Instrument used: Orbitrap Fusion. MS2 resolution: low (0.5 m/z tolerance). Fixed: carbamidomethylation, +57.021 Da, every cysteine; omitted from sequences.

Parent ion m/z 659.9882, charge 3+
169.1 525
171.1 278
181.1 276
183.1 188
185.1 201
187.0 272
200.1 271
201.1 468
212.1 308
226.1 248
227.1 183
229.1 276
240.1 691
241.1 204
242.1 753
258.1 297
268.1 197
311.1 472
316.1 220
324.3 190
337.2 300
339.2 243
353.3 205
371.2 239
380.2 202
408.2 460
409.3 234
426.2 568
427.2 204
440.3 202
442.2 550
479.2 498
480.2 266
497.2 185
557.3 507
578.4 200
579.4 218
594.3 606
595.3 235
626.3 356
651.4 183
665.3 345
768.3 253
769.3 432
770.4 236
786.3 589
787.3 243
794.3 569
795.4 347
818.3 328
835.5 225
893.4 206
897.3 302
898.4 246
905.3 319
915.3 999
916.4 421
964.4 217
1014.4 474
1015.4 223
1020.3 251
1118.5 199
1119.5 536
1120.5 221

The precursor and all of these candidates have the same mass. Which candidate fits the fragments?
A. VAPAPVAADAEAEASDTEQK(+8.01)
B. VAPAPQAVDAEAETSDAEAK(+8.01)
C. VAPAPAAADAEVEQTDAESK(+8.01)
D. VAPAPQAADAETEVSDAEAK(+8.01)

VAPAPAAADAEVEQTDAESK(+8.01), labeled C. Matching b and y ions: 6 for A, 6 for B, 14 for C and 7 for D.

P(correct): 0.99
Interpreted peaks:
171.1	b2
240.1	a3
242.1	y2
268.1	b3
339.2	b4
371.2	y3
442.2	y4
557.3	y5
578.4	b7
665.3	y12++
768.3	y7-H2O
769.3	b16++ or y7-NH3
786.3	y7
787.3	y7 isotope
835.5	b10
915.3	y8
916.4	y8 isotope
964.4	b11
1014.4	y9
1015.4	y9 isotope